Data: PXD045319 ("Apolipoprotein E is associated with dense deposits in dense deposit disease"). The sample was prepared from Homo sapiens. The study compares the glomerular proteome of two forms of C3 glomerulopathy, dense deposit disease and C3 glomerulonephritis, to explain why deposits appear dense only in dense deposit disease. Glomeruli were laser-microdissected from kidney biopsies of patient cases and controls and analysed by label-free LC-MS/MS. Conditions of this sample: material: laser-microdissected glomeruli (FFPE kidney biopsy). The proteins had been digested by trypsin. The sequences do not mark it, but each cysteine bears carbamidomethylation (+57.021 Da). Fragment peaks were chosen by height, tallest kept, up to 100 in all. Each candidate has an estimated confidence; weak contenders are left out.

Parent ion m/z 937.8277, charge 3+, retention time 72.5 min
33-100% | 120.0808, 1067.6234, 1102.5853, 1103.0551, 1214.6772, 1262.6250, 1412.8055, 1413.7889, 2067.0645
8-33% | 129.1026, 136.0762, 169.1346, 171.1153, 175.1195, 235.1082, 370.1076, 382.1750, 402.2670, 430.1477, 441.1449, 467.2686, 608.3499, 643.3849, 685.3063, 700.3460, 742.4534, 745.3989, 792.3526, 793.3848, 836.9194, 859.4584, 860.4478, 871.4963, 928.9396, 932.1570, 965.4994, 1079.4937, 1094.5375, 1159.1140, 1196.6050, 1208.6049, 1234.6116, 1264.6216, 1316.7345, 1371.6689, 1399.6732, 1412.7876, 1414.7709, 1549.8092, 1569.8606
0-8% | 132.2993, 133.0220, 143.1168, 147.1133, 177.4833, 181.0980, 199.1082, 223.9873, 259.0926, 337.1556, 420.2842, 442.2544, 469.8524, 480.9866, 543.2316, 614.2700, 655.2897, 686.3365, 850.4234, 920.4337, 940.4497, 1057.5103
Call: YAFLLHGYQ[+0.9840]PAHPTFPVEVLINAGR
Confidence in the match: firm, 98%
Chemical formula: C134H195N33O34 | Theoretical neutral mass: 2810.4544 Da | Backbone bonds with an ion: 15 of 24 | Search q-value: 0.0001 | Protein match: Laminin subunit alpha-5 (LAMA5, O15230) | Position in protein: 1299-1323 | Observed mass: 2810.461 Da
What each peak is: Imm-F (120.0808), Imm-Y (136.0762), y1 (175.1195), int PT-H2O (181.0980), int PT (199.1082), b2 (235.1082), b3 (382.1750), b5 (608.3499), y6 (643.3849), b12 2+ (700.3460), y7 (742.4534), b6 (745.3989), y16 2+ (859.4584), y8 (871.4963), prec-NH3 3+ (932.1570), b8 (965.4994), y10 (1067.6234), b9 (1094.5375), y20 2+ (1102.5853), y21 2+ (1159.1140), y11 (1214.6772), b11 (1262.6250), b12 (1399.6732), y13 (1412.7876), y19 (2067.0645)